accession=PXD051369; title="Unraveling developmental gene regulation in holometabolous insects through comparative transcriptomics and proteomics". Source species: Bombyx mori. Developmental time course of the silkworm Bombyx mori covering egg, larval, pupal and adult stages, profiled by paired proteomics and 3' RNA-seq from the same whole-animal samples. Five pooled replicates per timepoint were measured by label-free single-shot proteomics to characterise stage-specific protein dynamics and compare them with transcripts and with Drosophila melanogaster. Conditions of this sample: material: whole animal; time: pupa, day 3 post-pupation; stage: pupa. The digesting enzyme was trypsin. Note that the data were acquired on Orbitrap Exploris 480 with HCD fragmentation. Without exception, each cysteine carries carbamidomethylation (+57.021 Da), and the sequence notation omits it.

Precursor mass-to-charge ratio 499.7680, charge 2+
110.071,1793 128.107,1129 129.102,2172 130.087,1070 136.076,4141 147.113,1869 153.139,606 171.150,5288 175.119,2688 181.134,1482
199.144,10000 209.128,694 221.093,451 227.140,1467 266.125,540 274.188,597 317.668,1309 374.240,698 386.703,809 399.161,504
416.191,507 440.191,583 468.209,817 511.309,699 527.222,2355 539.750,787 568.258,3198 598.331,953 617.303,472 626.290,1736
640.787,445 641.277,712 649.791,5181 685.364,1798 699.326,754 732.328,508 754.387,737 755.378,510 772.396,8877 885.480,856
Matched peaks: y1 +K = 147.113, y3 +QV = 374.240, y5 +SH = 598.331, y6 +S = 685.364, y7 +S = 772.396, y7++ = 386.703, y8 +L = 885.480, b2 +[Acetyl]-AL = 227.140, y1-H2O = 129.102, y1-NH3 = 130.087, y7-H2O = 754.387, b2-H2O = 209.128, a2 = 199.144, int. HQ = 266.125, int. SSSH = 399.161, int. SSHQ = 440.191, imm. H = 110.071
Call: [Acetyl]-ALSSSHQVK, probability 80%